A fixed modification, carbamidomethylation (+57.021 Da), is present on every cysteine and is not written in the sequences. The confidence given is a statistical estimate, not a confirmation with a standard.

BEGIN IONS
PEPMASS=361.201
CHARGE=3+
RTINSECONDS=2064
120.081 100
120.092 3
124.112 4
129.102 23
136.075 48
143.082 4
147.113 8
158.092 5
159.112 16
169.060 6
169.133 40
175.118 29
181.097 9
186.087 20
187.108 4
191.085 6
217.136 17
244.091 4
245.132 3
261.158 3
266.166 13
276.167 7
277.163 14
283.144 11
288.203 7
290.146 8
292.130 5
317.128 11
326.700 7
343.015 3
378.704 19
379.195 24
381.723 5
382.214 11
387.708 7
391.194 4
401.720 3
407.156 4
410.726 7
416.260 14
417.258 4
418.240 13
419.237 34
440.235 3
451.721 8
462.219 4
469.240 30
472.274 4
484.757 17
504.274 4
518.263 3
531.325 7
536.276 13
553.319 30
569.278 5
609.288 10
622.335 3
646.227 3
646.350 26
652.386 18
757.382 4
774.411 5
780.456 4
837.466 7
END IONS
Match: LMGQVHQLR (firm, 99%)
Chemical formula: C46H80N16O12S; Calculated monoisotopic mass: 1080.5862 Da; Matched intensity: 29%; Protein match: Golgin subfamily A member 5 (Golga5, G3I1H4); Protein positions: 487-495
Assigned peaks:
- 175.118: y1 +R
- 288.203: y2 +L
- 416.260: y3 +Q
- 553.319: y4 +H
- 277.163: y4++
- 652.386: y5 +V
- 326.700: y5++
- 837.466: y7 +GQ
- 419.237: y7++
- 484.757: y8++ +M
- 245.132: b2 +LM
- 158.092: y1-NH3
- 382.214: y6-NH3++
- 410.726: y7-NH3++
- 217.136: a2
- 317.128: int. MGQ
Another precursor seems to contribute: FYQDLKDR (3+, m/z 362.19): y2 290.146, y3 418.240, y4 531.325, y5 646.350, y6 774.411

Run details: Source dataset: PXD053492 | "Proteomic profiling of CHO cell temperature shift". The material is from Cricetulus griseus. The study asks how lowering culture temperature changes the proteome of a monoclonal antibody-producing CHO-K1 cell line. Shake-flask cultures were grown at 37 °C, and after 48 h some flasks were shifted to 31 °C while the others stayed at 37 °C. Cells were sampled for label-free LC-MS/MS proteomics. Sample details: strain: CHO-K1 (monoclonal antibody producing); material: cells; medium: SFM-II; treatment: 37 °C (no shift). The protease here was trypsin. Peptides were fragmented with HCD and the spectra were recorded on Orbitrap Eclipse.